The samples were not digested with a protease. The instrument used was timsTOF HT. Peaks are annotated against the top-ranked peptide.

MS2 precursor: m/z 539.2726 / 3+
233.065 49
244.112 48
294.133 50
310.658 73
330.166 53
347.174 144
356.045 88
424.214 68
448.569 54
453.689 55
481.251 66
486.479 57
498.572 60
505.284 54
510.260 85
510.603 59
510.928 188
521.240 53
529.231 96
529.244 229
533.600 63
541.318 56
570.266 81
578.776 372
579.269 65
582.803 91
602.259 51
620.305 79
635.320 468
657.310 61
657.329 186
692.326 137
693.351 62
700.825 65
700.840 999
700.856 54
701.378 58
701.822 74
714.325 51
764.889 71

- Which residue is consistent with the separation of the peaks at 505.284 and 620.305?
  A difference of 115.021 is observed; it matches aspartate (D), residue mass 115.027.

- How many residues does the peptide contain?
  14 residues in total.

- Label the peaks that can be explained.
  y_5²⁺ 310.66
b_3 347.17
y_4 505.28
y_13³⁺ 510.26
y_9²⁺ 529.24
precursor-NH3³⁺ 533.60
b_5-H2O 541.32
y_10-NH3²⁺ 570.27
y_10²⁺ 578.78
y_5 620.31
y_11²⁺ 635.32
y_12-NH3²⁺ 692.33
y_12²⁺ 700.84
y_13²⁺ 764.89

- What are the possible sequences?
  SKMIVGNHEDRSRS - 0.99